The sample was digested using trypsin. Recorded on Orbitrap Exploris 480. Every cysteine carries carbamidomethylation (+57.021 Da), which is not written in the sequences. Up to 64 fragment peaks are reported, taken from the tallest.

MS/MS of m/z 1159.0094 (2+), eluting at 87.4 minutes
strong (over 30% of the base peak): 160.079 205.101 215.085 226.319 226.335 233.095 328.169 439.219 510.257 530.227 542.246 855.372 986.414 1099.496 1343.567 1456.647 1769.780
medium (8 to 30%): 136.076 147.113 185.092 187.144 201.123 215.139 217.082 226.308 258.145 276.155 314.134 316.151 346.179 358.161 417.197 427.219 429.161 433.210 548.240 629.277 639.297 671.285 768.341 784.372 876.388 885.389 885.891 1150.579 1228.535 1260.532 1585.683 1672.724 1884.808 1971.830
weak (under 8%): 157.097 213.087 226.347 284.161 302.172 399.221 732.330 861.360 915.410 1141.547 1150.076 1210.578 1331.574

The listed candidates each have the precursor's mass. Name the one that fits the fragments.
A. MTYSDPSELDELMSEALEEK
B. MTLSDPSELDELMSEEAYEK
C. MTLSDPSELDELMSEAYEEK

Option B.

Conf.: 99%
Assignments:
ion	m/z
Y immonium	136.076
y1	147.113
int PS-CO	157.097
int PS	185.092
int TL-CO	187.144
int LS	201.123
a2	205.101
int DP	213.087
b2-H2O	215.085
int TL	215.139
int SE	217.082
b2	233.095
y2-H2O	258.145
y2	276.155
int TLS-H2O	284.161
int TLS	302.172
int PSE	314.134
int LSD	316.151
b3-H2O	328.169
b3	346.179
int ELD	358.161
int TLSD	417.197
int PSEL	427.219
int DPSE	429.161
b4	433.210
y3	439.219
y4	510.257
b5-H2O	530.227
int PSELD	542.246
b5	548.240
y5	639.297
int PSELDE	671.285
b7	732.330
y6	768.341
y7	855.372
b8	861.360
y15-H2O++	876.388
y15++	885.389
y15++ 13C	885.891
y8	986.414
y9	1099.496
y10	1228.535
y11	1343.567
y12	1456.647
y13	1585.683
y14	1672.724
y15	1769.780
y16	1884.808
y17	1971.830